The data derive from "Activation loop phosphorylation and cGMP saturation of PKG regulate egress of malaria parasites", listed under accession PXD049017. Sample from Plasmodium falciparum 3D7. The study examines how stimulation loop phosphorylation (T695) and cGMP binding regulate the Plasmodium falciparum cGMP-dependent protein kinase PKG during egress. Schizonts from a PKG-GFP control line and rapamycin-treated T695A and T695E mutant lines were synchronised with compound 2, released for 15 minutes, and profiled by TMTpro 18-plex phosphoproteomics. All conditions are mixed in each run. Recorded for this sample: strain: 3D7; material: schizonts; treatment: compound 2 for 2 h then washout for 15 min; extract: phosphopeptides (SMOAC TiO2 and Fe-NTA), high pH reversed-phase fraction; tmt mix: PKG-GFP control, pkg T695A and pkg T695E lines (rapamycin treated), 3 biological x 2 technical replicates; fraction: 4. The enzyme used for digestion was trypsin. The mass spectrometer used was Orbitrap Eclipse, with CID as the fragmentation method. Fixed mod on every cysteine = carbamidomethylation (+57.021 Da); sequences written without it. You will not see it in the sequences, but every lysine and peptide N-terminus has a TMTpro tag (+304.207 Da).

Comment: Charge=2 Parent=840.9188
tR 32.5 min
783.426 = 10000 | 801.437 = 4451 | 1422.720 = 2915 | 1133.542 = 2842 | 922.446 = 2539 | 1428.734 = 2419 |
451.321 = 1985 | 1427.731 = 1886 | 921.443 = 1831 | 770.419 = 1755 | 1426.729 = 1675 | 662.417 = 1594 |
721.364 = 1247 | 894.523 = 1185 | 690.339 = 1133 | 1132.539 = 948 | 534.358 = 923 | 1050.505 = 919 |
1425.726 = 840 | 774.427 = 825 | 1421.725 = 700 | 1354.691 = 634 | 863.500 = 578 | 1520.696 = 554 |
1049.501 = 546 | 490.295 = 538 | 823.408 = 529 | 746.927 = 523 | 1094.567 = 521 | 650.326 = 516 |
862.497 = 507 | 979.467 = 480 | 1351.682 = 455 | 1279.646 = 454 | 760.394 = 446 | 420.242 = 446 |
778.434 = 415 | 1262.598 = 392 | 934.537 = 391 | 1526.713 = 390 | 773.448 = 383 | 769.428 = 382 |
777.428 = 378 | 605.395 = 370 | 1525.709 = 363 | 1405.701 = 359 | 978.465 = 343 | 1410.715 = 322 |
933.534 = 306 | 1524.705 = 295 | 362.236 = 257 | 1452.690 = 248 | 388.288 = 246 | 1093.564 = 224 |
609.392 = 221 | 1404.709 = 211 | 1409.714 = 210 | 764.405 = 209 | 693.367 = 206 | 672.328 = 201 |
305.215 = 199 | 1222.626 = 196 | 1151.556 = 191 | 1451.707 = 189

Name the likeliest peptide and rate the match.
1. GQCAAEGAT[Phospho]K (confidence 0.99)

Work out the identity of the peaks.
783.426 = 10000 [none] | 801.437 = 4451 [none] | 1422.720 = 2915 [none] | 1133.542 = 2842 [none] | 922.446 = 2539 [none] | 1428.734 = 2419 [none] |
451.321 = 1985 [y1] | 1427.731 = 1886 [none] | 921.443 = 1831 [b6] | 770.419 = 1755 [none] | 1426.729 = 1675 [none] | 662.417 = 1594 [y4-H3PO4] |
721.364 = 1247 [b4] | 894.523 = 1185 [none] | 690.339 = 1133 [none] | 1132.539 = 948 [b9-H3PO4] | 534.358 = 923 [y2-H3PO4] | 1050.505 = 919 [none] |
1425.726 = 840 [none] | 774.427 = 825 [none] | 1421.725 = 700 [none] | 1354.691 = 634 [none] | 863.500 = 578 [none] | 1520.696 = 554 [none] |
1049.501 = 546 [b8] | 490.295 = 538 [b2] | 823.408 = 529 [none] | 746.927 = 523 [none] | 1094.567 = 521 [none] | 650.326 = 516 [b3] |
862.497 = 507 [y6-H3PO4] | 979.467 = 480 [none] | 1351.682 = 455 [none] | 1279.646 = 454 [none] | 760.394 = 446 [y4] | 420.242 = 446 [none] |
778.434 = 415 [none] | 1262.598 = 392 [none] | 934.537 = 391 [none] | 1526.713 = 390 [none] | 773.448 = 383 [none] | 769.428 = 382 [none] |
777.428 = 378 [none] | 605.395 = 370 [y3-H3PO4] | 1525.709 = 363 [none] | 1405.701 = 359 [none] | 978.465 = 343 [b7] | 1410.715 = 322 [none] |
933.534 = 306 [y7-H3PO4] | 1524.705 = 295 [none] | 362.236 = 257 [b1] | 1452.690 = 248 [none] | 388.288 = 246 [none] | 1093.564 = 224 [y8-H3PO4] |
609.392 = 221 [none] | 1404.709 = 211 [none] | 1409.714 = 210 [none] | 764.405 = 209 [none] | 693.367 = 206 [a4] | 672.328 = 201 [none] |
305.215 = 199 [tag ion] | 1222.626 = 196 [none] | 1151.556 = 191 [none] | 1451.707 = 189 [none]

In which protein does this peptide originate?
Knob-associated histidine-rich protein (PF3D7_0202000, Q9TY99), residues 532 to 541.